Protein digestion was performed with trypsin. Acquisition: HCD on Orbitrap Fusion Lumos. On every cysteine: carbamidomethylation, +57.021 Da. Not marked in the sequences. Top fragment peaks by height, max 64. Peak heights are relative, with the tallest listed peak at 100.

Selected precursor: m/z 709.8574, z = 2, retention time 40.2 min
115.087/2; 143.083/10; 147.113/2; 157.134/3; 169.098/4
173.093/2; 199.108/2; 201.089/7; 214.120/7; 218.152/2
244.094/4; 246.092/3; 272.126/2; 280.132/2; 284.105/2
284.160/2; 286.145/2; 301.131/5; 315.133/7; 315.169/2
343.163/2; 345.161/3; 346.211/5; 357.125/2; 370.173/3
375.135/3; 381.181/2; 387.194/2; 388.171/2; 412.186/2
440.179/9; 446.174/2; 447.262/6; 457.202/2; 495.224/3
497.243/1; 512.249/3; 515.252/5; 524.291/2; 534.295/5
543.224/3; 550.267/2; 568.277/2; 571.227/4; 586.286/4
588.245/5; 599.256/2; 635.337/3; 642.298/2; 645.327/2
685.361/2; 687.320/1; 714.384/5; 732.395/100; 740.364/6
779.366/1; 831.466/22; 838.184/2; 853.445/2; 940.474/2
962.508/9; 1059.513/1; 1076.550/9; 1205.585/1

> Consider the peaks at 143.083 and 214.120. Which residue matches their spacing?
Taking the difference yields 71.037, in agreement with alanine (A), residue mass 71.037.

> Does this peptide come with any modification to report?
Yes. On the peptide: deamidation on Q4.

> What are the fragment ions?
y1: 147.113
y2: 218.152
y4: 346.211
y5: 447.262
y6: 534.295
y7: 635.337
y8: 732.395
y9: 831.466
y10: 962.508
y11: 1076.550
y12: 1205.585
b2: 143.083
b3: 214.120
b4: 343.163
b5: 457.202
b6: 588.245
b7: 687.320
y8-H2O: 714.384
y11-NH3: 1059.513
b5-NH3: 440.179
b6-NH3: 571.227
a2: 115.087
a4: 315.169
internal AQ(+0.98)-CO: 173.093
internal PT: 199.108
internal AQ(+0.98): 201.089
internal Q(+0.98)N: 244.094
internal NM: 246.092
internal AAQ(+0.98): 272.126
internal AQ(+0.98)N: 315.133
internal NMV: 345.161
internal Q(+0.98)NM: 375.135
internal AQ(+0.98)NM: 446.174
internal PTSTGA: 515.252

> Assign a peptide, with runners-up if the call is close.
AAAQ(+0.98)NMVPTSTGAAK
ID confidence: almost certain, 99%
Competing matches: none

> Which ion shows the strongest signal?
The peak at m/z 732.395 is assigned to y8, which represents the last 8 residues (PTSTGAAK), charge 1+.

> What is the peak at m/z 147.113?
The signal at m/z 147.113 corresponds to y1, namely the last residue (K), charge 1+.

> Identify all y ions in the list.
y1, y2, y4, y5, y6, y7, y8, y9, y10, y11 and y12.

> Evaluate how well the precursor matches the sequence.
m/z calculated: 709.8508. Resulting error: +9.2 ppm.